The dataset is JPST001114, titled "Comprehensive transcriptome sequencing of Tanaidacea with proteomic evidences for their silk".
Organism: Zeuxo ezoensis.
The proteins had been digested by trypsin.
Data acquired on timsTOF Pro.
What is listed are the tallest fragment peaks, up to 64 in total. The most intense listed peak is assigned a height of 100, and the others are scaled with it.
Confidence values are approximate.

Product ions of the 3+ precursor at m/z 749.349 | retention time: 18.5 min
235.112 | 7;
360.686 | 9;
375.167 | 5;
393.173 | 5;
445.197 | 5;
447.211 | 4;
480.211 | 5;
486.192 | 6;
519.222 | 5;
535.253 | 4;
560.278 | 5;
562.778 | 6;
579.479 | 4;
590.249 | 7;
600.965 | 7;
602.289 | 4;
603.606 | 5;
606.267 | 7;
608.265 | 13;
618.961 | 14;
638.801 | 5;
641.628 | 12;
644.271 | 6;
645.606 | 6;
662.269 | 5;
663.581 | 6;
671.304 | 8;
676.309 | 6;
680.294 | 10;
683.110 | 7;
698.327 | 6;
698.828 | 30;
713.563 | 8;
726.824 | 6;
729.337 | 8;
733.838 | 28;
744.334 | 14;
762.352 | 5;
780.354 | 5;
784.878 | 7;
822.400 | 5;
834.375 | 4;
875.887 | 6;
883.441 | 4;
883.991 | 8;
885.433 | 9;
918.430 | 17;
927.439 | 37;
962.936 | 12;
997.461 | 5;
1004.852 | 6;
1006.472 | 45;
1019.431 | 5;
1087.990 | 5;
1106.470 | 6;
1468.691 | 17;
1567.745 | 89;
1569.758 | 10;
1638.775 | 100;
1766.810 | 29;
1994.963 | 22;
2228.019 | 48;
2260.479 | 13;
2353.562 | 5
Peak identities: {"360.686": "y7++", "698.327": "y15++", "733.838": "y16++", "1567.745": "y17", "1638.775": "y18", "1766.810": "y19", "927.439": "y20++", "1006.472": "y22++", "1087.990": "y23++", "235.112": "b2", "393.173": "b4", "480.211": "b5", "608.265": "b6", "780.354": "b8", "918.430": "y20-H2O++", "997.461": "y22-H2O++", "375.167": "b4-H2O", "590.249": "b6-H2O", "662.269": "b7-NH3", "762.352": "b8-H2O", "834.375": "b9-NH3", "1106.470": "b12-NH3"}
Suggested sequence: AYSASQATAASNAASSSRSASGSR
Conf.: 0.90
Modified residues: none | Monoisotopic mass: 2245.0319 Da | Share of listed intensity explained: 53% | Bonds covered: 9 of 23 | Protein match: Fibroin 2A (A0A8K1SRZ6) | Observed mass: 2245.025 Da | Order not fixed by the main ion series: S3-A4, A10-S17, R18-R24